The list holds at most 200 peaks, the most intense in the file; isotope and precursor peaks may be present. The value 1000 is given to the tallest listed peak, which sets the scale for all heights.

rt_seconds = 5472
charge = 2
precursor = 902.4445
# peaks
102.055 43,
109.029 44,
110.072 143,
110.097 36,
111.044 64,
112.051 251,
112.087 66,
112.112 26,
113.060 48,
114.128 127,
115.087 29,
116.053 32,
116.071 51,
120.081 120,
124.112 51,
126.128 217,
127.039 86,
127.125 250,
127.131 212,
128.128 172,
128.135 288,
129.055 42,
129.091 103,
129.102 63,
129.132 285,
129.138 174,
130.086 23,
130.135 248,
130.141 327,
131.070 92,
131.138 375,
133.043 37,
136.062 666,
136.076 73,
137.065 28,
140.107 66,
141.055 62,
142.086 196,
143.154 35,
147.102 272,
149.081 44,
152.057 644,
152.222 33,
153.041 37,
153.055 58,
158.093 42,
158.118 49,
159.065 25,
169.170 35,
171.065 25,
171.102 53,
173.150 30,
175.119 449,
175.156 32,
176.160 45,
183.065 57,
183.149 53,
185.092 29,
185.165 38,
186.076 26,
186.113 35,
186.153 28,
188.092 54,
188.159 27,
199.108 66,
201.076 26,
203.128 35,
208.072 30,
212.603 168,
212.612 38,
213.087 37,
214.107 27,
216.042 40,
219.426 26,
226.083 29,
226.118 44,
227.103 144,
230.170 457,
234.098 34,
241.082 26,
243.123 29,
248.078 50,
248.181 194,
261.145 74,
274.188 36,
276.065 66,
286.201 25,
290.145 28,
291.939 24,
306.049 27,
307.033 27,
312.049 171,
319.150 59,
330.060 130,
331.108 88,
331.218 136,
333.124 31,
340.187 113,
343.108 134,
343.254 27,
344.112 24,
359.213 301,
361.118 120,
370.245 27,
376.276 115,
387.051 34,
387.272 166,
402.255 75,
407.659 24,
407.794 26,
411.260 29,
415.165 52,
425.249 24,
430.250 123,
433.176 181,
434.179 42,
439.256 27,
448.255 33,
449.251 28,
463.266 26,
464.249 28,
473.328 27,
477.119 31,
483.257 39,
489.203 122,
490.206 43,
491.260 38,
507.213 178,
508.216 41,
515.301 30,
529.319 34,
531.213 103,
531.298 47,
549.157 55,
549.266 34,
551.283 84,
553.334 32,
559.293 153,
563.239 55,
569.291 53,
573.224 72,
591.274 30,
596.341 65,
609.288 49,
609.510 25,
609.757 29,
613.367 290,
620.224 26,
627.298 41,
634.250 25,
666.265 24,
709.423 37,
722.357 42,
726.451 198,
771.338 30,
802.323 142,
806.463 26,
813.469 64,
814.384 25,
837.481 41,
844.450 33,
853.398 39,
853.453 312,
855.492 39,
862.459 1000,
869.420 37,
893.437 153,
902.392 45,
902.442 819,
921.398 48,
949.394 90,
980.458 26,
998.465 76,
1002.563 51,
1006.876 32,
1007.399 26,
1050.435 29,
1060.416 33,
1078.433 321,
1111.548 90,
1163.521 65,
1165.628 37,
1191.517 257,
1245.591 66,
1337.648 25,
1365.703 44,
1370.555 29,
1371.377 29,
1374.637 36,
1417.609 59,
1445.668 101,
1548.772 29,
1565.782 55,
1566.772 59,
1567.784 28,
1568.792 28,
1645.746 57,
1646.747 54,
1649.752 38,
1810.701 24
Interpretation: (+229.16)-EAEY(+79.97)FELPELVR
Certainty: confident, 99%
Alternative assignments: none close
Formula: C77[13C]4H124N16[15N]O27P
Calculated mass: 1802.8695 Da
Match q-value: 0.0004
Measured neutral mass: 1802.874 Da
Order not shown by the fragments: P8-E9
Matched peaks: E immonium 102.055, R-NH3 immonium 112.087, F immonium 120.081, reporter 126.128, reporter 127.125, reporter 127.131, reporter 128.128, reporter 128.135, reporter 129.132, reporter 129.138, reporter 130.135, reporter 130.141, reporter 131.138, Y immonium 136.076, y1-NH3 158.093, y1 175.119, Y(ph) immonium 216.042, tag ion 230.170, y2 274.188, a1 331.218, int(ELP) 340.187, b1 359.213, y3-NH3 370.245, y3 387.272, a2 402.255, b2 430.250, int(PELV) 439.256, a3 531.298, b3 559.293, y5-NH3 596.341, y5 613.367, y6-NH3 709.423, y6 726.451, b4 802.323, y7-H2O 837.481, precursor-H3PO4++ 853.453, y7 855.492, precursor-H2O++ 893.437, precursor++ 902.442, a5 921.398, b5 949.394, y8 1002.563, a6 1050.435, b6-H2O 1060.416, b6 1078.433, a7 1163.521, b7 1191.517, y9 1245.591, y10 1374.637, b9 1417.609, y11 1445.668

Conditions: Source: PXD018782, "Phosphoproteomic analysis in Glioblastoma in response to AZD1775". The sample originates from Homo sapiens. The sample: strain: patient-derived xenograft line GBM22; material: glioblastoma xenograft tumour tissue; health: glioblastoma; method: TMT10plex labelling. The sample was digested using trypsin. Note that fragmentation was by HCD.